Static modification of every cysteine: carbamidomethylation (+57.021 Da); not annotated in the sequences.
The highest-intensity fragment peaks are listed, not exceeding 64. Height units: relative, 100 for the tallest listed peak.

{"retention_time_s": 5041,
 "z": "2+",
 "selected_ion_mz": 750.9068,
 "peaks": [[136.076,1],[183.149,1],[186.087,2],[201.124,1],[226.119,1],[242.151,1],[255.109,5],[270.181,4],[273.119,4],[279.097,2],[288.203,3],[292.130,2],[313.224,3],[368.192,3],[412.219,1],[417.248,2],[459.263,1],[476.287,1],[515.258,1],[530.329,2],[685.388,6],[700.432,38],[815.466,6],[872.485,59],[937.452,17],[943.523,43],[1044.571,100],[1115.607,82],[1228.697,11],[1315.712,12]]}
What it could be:
* ANSLATAGDGLIELR (99%)
PTMs: none; Calculated mass: 1499.7944 Da; Error: +3.1 ppm; Intensity explained: 90%; Bonds covered: 11 of 14; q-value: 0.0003; From protein: Prohibitin 1 (PHB1, P35232); Position in protein: 225-239; Protein's organism: Homo sapiens; Measured neutral mass: 1499.799 Da; Termini: one end was not made by the enzyme
Assigned peaks:
m/z 1044.571: y10
m/z 1115.607: y11
m/z 872.485: y8
m/z 943.523: y9
m/z 700.432: y6
m/z 1315.712: y13
m/z 1228.697: y12
m/z 815.466: y7
m/z 255.109: b3-18
m/z 273.119: b3
m/z 368.192: b4-18
m/z 288.203: y2
m/z 530.329: y4
m/z 186.087: b2
m/z 417.248: y3
m/z 201.124: SL internal

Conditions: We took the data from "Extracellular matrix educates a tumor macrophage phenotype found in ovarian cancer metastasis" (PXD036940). Sampled organism(s): Homo sapiens. The digestion used trypsin. Mass spectrometer used: Q Exactive.